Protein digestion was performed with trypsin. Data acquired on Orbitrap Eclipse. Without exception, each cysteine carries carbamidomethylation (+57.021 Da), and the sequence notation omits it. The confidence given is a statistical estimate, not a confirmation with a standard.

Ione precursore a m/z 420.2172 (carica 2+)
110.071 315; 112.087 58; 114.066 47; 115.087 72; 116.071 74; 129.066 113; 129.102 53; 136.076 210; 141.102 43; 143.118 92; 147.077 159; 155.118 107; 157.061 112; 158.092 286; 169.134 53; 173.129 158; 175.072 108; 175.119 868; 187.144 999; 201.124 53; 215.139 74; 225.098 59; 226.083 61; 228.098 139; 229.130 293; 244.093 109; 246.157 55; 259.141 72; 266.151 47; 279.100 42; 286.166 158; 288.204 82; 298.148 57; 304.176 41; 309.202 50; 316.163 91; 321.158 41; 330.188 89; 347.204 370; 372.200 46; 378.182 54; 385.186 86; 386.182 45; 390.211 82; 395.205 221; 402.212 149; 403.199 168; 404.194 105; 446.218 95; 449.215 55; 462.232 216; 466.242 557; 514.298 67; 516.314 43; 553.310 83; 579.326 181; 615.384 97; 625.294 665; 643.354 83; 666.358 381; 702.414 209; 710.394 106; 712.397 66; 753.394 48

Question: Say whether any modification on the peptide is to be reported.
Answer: No, nothing to report.

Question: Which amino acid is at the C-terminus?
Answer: R (arginine).

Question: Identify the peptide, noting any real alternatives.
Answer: TLYDATR
Confidence: fairly confident, 95%

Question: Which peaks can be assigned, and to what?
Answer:
y1	175.119
y3	347.204
y4	462.232
y5	625.294
b2	215.139
y1-NH3	158.092
y2-NH3	259.141
a2	187.144
imm R-NH3	112.087
imm Y	136.076
Further peaks fit a co-eluting peptide: SSSLAGYR (2+), giving b2 175.072, y3 395.205, y4 466.242, y5 579.326, y6 666.358, y7 753.394